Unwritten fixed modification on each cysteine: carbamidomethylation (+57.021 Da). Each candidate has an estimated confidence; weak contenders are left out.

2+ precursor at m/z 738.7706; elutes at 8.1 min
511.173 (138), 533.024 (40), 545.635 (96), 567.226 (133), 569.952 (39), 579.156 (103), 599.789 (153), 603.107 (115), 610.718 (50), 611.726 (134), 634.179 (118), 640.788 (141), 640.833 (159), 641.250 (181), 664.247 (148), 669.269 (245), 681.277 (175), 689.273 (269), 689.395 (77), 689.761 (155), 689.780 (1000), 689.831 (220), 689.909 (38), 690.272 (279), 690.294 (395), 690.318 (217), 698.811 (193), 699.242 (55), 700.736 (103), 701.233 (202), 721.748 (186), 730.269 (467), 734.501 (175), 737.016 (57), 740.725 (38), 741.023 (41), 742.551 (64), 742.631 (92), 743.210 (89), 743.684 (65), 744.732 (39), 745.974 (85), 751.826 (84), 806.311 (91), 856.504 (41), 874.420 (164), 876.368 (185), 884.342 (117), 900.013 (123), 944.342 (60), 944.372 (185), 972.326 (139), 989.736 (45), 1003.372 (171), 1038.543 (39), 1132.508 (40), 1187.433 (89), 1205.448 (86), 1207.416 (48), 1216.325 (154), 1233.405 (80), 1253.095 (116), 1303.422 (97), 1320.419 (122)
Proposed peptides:
1. RS(ph)ECNMCNTPK [very weak, 30%]
2. RSECNMCNT(ph)PK [very weak, 30%]
3. none of these [weak, 40%]
Peak assignments, taking the likeliest candidate: y10-H3PO4++ 611.73; precursor-H3PO4++ 689.78; precursor-NH3++ 730.27; b9 1233.41; y10-NH3 1303.42; y10 1320.42

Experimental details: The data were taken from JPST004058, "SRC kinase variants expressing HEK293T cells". The biological source of the sample is Homo sapiens. Experimental condition: strain: HEK293T; material: cell lysate; extract: TiO2 phosphopeptide enrichment. The enzyme used for digestion was trypsin.